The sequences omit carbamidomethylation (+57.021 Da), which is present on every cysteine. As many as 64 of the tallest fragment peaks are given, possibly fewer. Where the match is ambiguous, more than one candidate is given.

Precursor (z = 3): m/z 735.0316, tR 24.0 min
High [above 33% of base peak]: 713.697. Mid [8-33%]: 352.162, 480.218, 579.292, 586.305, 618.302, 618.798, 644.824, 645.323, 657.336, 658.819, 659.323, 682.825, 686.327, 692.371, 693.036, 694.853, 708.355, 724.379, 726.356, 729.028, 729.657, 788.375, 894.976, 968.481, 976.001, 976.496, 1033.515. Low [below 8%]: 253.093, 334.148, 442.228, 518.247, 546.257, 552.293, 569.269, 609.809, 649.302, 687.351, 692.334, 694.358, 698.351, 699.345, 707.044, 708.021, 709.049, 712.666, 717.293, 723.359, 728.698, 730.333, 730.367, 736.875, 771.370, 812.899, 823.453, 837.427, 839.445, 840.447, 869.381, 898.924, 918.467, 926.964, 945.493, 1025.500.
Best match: HDVQVFIEGPGHVPM[+15.9949]HM[+15.9949]IK
Estimated probability: 0.99
Lower-ranked matches: -
Mods: oxidation on M15 and oxidation on M17
Elemental formula: C98H151N27O27S2
Bonds covered: 12 of 18
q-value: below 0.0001
From protein: Phosphomethylpyrimidine synthase (thiC, A0AAC9CY83)
Observed mass: 2202.073 Da
Order not shown by the fragments: P10-H12, P14-H16, M17-K19
Fragment matches: 788.38 y6; 618.30 y11^2; 682.83 y12^2; 812.90 y14^2; 976.00 y17^2; 1033.52 y18^2; 253.09 b2; 352.16 b3; 480.22 b4; 579.29 b5; 726.36 b6; 839.45 b7; 968.48 b8; 1025.50 b9; 658.82 b12^2; 708.36 b13^2; 898.92 b16^2; 724.38 y6-CH4SO; 823.45 y7-CH4SO; 586.31 y11-CH4SO^2; 730.37 y13-H2O^2; 334.15 b3-H2O; 699.35 b13-H2O^2; 713.70 precursor-CH4SO^3; 729.03 precursor-H2O^3; 442.23 int DVQV; 618.80 y11^2 isotope; 659.32 b12^2 isotope; 976.50 y17^2 isotope

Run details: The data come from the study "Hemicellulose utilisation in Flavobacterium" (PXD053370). Species of origin: Flavobacterium sp. F52. The sample: strain: DSM2064 (UW101); material: whole cells; medium: minimal A medium with xyloglucan. The digestion used trypsin. Measured on Orbitrap Fusion.